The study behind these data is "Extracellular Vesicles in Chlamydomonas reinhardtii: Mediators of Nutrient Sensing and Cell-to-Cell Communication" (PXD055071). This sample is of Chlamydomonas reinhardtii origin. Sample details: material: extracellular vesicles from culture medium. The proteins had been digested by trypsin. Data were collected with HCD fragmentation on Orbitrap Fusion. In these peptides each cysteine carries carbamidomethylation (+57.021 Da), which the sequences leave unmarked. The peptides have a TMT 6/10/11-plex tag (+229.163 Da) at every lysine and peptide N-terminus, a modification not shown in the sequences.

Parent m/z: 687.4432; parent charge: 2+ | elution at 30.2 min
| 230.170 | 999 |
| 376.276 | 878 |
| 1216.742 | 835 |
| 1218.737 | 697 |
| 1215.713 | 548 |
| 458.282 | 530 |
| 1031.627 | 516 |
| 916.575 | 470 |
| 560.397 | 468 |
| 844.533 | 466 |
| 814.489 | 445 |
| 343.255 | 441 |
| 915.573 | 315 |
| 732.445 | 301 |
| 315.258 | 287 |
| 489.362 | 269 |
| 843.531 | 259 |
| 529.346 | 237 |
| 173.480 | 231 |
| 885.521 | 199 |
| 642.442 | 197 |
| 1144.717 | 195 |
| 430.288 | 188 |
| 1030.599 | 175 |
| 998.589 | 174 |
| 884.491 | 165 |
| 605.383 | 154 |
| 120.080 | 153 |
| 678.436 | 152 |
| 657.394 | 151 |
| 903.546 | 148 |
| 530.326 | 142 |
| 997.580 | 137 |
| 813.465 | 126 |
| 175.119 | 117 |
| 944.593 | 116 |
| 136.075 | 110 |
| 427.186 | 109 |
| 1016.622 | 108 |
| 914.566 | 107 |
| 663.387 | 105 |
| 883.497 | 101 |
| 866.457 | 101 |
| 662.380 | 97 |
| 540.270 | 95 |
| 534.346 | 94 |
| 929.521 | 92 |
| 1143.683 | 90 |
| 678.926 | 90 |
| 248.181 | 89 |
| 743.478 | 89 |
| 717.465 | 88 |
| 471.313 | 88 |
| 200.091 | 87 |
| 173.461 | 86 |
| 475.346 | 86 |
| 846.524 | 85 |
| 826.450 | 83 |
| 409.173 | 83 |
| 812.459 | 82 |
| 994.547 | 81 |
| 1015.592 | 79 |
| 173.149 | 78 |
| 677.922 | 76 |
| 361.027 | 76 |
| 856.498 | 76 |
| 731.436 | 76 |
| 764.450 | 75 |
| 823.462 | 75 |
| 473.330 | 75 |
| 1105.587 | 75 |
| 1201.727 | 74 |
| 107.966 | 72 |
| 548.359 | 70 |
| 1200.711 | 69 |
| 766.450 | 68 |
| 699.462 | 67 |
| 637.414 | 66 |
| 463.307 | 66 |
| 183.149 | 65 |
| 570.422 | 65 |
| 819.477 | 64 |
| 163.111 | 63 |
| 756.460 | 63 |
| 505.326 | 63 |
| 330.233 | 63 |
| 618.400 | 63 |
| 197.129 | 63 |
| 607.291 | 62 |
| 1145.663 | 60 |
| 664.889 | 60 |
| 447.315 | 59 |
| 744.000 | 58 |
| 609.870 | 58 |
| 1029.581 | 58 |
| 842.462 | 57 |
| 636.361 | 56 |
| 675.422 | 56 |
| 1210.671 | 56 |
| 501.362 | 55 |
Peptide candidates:
- ISVLGDALK | 99%
Theoretical neutral mass: 1372.8695 Da
Intensity explained: 37%
Bonds covered: 8 of 8
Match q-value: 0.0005
Source protein: Uncharacterized protein (CHLRE_05g234637v5, A8JE07)
Protein positions: 4-12
Organism: Chlamydomonas reinhardtii
Order not shown by the fragments: none
Ions assigned: 376.276 is y1 +K, 489.362 is y2 +L, 560.397 is y3 +A, 675.422 is y4 +D, 732.445 is y5 +G, 944.593 is y7 +VL, 1031.627 is y8 +S, 343.255 is b1 +I, 430.288 is b2 +S, 529.346 is b3 +V, 642.442 is b4 +L, 699.462 is b5 +G, 814.489 is b6 +D, 885.521 is b7 +A, 998.589 is b8 +L, 315.258 is a1, 501.362 is a3, 678.436 is parent-H2O++, 678.926 is parent-NH3++, 230.170 is intact tag